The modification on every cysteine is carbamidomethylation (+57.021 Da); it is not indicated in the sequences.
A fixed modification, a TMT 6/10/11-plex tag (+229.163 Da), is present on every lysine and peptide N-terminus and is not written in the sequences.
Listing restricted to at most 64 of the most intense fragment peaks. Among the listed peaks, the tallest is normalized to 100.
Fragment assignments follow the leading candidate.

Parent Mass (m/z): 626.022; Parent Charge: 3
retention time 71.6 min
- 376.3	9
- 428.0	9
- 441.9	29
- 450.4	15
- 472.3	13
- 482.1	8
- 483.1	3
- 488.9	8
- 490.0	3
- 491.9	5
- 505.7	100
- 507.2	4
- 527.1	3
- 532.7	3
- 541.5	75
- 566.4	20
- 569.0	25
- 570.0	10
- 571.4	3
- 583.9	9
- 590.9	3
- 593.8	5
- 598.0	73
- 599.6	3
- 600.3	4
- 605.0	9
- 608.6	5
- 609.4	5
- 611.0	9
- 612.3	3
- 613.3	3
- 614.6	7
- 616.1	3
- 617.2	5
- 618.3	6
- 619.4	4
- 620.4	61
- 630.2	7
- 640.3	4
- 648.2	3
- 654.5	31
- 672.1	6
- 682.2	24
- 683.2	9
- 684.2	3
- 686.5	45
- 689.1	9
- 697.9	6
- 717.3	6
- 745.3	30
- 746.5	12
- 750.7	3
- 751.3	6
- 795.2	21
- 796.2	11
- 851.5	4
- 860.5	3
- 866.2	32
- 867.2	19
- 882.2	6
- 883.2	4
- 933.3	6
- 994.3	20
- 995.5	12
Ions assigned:
376.3: y1 +K
472.3: y6(2+)
795.2: y12(2+)
686.5: b11(2+)
620.4: p-H2O(3+)
Possible peptides: {"GMVTVTDPDLIEK": 0.90}
Modifications: only the fixed ones
Formula: C77[13C]8H144N16[15N]2O26S
Cleavages seen: 4 of 12
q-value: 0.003
Protein: Ubiquitin-like modifier-activating enzyme 6 (Uba6, Q8C7R4)
Protein positions: 491-503
Protein's organism: Mus musculus
Order taken from the database: M2-D7, P8-I11

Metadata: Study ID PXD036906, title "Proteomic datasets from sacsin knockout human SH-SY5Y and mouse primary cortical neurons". Sample organism: Mus musculus. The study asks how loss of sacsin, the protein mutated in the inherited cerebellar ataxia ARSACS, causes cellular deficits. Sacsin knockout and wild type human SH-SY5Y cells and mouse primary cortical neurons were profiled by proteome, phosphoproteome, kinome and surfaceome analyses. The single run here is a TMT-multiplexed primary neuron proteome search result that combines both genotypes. enzyme=trypsin. Fragmentation = CID. Fragment tolerance: 0.5 m/z.